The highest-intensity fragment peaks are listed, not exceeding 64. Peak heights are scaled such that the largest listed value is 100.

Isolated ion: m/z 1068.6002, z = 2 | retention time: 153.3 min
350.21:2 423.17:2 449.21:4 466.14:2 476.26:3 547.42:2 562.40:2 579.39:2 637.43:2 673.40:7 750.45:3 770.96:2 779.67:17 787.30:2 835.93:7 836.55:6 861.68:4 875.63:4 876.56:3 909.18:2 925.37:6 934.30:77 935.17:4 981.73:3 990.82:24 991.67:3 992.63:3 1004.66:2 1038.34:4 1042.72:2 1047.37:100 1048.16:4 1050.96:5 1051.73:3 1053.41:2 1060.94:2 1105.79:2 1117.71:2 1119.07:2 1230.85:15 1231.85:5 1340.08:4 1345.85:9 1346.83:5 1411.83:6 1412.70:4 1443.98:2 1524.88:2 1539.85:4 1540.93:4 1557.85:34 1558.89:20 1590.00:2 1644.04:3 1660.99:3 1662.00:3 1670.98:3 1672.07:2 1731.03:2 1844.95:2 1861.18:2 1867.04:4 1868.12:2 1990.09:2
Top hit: [Carbamyl]-ILPVLPDDLIERATASLEK - 0.85
Modified residues: carbamylation on the N-terminus | Elemental formula: C95H162N24O31 | Calculated mass: 2135.1838 Da | Precursor mass error: +1.0 ppm | Bond coverage: 13 of 18 | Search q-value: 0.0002 | Protein: NADH dehydrogenase-like protein YjlD (yjlD, P80861) | Location: 202-220 | Organism: Bacillus subtilis | Observed mass: 2135.186 Da
Peak assignments:
mz,ion
476.26,y4
547.42,y5
673.40,y12 2+
779.67,y14 2+
875.63,y8
876.56,y8 isotope
934.30,y17 2+
981.73,y18-H2O 2+
990.82,y18 2+
1004.66,y9
1117.71,y10
1230.85,y11
1231.85,y11 isotope
1345.85,y12
1346.83,y12 isotope
1539.85,y14-H2O
1540.93,y14-NH3
1557.85,y14
1558.89,y14 isotope
1590.00,b14
1644.04,b15-NH3
1660.99,b15
1662.00,b15 isotope
1670.98,y15
1672.07,y15 isotope
1731.03,b16-NH3
1861.18,b17
1867.04,y17
1868.12,y17 isotope
1990.09,b18

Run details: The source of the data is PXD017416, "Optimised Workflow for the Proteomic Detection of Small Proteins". Derived from Bacillus subtilis subsp. subtilis str. 168. Sample conditions: strain: 168 trp+; material: cells; extract: Lys-C digest; method: LTQ Orbitrap Elite, CID. Which fragmentation method? CID. Low-resolution MS/MS; allow 0.5 m/z on fragment masses.